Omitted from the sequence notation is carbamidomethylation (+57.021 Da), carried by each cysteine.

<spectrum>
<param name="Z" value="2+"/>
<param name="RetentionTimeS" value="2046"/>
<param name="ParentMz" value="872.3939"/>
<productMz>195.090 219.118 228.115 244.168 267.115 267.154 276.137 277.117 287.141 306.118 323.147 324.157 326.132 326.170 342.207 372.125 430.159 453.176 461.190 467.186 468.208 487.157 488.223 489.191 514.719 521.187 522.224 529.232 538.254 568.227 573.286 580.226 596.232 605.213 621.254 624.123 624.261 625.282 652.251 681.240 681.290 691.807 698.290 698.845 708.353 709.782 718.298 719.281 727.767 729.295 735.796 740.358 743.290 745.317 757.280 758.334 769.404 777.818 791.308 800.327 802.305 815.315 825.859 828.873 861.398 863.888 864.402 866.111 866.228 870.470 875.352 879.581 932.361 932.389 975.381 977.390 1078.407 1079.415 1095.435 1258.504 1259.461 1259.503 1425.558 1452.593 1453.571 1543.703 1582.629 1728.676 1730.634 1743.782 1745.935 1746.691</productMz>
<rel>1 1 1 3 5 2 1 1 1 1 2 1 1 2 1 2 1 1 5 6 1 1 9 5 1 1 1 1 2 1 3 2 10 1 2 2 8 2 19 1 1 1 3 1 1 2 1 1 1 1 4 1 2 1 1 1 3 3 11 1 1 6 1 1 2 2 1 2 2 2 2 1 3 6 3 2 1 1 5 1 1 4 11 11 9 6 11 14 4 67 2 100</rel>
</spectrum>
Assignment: AEEHEFMTPVEEAPK (very likely)
PTMs: none
Chemical formula: C76H114N18O27S
Monoisotopic mass: 1742.7822 Da
Explained intensity: 24%
Cleavages seen: 7 of 14
Interpreted peaks:
1743.782  parent
596.232  b5
1543.703  y13
467.186  b4
769.404  y7
975.381  b8
573.286  y5
244.168  y2
743.290  b6
863.888  parent-NH3++

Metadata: Conditions of this sample: extract: PBS wash with protease inhibitors. Protease: trypsin. The experiment used timsTOF Pro as its mass spectrometer.